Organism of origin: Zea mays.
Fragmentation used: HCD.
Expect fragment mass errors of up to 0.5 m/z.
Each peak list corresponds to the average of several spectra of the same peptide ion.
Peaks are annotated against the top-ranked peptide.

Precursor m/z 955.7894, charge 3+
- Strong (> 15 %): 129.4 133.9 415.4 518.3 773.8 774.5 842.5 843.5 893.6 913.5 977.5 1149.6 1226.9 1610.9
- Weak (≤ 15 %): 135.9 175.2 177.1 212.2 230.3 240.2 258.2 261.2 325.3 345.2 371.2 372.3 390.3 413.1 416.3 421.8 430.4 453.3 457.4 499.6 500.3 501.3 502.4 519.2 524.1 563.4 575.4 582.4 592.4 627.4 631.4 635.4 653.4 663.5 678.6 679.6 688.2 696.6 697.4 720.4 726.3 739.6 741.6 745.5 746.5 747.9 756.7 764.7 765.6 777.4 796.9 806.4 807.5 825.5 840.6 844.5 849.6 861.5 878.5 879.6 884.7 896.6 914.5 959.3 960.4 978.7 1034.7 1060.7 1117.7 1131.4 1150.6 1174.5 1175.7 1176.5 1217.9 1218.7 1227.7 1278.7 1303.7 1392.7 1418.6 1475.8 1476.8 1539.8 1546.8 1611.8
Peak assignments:
261.2 → y2
390.3 → y3
518.3 → y4
631.4 → y5
745.5 → y6
842.5 → y7
421.8 → y7 2+
913.5 → y8
457.4 → y8 2+
1060.7 → y9
1117.7 → y10
1303.7 → y12
1418.6 → y13
1475.8 → y14
1226.9 → y23 2+
501.3 → y4-NH3
825.5 → y7-NH3
861.5 → a7
372.3 → y3-H2O or b6-H2O 2+
1174.5 → b22 2+ or y11
502.4 → y4-NH3 iso1
519.2 → y4 iso1
843.5 → y7 iso1
914.5 → y8 iso1
1476.8 → y14 iso1
Leading candidate: ELK[Acetyl]KYGQDATN[Deamidated]VGDEGGFAPNIQENK
Posterior probability: 0.75
Runners-up: ELKK[Acetyl]YGQ[Deamidated]DATNVGDEGGFAPNIQENK, 0.10; ELK[Acetyl]KYGQ[Deamidated]DATNVGDEGGFAPNIQENK, 0.10; [Acetyl]-ELKKYGQ[Deamidated]DATNVGDEGGFAPNIQENK, 0.05